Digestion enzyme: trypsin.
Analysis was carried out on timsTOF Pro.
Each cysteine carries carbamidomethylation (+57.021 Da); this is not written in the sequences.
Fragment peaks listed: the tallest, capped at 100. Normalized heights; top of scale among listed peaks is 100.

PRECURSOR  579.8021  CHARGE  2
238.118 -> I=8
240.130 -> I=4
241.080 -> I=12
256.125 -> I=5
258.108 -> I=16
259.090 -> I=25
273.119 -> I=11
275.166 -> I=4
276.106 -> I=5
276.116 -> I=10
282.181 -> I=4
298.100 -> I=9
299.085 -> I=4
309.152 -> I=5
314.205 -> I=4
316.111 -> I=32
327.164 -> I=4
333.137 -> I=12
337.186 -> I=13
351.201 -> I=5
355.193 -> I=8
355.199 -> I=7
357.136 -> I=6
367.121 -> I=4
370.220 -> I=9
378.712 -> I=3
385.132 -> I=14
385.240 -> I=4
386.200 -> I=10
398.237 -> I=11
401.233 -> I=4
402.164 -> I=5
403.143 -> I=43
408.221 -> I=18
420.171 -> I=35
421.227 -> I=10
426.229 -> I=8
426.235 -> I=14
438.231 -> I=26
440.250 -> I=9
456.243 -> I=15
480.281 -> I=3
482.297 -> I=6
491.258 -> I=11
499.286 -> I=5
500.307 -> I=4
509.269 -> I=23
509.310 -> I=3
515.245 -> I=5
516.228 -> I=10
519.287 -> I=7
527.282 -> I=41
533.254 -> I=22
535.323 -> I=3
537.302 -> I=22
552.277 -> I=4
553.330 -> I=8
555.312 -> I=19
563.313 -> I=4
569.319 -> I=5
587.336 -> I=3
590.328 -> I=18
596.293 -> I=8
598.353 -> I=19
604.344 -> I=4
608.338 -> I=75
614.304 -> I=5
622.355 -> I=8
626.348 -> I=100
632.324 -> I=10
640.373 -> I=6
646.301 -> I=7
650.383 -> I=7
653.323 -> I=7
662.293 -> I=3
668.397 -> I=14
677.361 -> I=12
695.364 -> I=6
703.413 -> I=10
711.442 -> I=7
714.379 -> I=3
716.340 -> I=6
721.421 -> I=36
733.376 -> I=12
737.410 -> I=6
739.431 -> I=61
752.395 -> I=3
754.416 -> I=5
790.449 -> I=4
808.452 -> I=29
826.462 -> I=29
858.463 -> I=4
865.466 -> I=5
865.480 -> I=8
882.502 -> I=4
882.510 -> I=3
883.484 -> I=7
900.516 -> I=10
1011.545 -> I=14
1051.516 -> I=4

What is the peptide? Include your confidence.
APASVTVISGQE, very strong

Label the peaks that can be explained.
240.130	b3
258.108	y2-H2O
259.090	y2-NH3
273.119	internal SGQ
276.116	y2
309.152	b4-H2O
314.205	internal TVI
316.111	y3-NH3
327.164	b4
333.137	y3
386.200	internal ISGQ
398.237	a5
402.164	y4-H2O
403.143	y4-NH3
408.221	b5-H2O
420.171	y4
426.235	b5
456.243	internal PASVT
499.286	a6
509.269	b6-H2O
515.245	y5-H2O
516.228	y5-NH3
527.282	b6
533.254	y5
555.312	internal PASVTV
598.353	a7
608.338	b7-H2O
614.304	y6-H2O
626.348	b7
632.324	y6
716.340	y7-NH3
721.421	b8-H2O
733.376	y7
739.431	b8
808.452	b9-H2O
826.462	b9
865.480	b10-H2O
883.484	b10
1011.545	b11

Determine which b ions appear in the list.
b3, b4, b5, b6, b7, b8, b9, b10 and b11.

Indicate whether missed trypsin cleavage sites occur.
None present.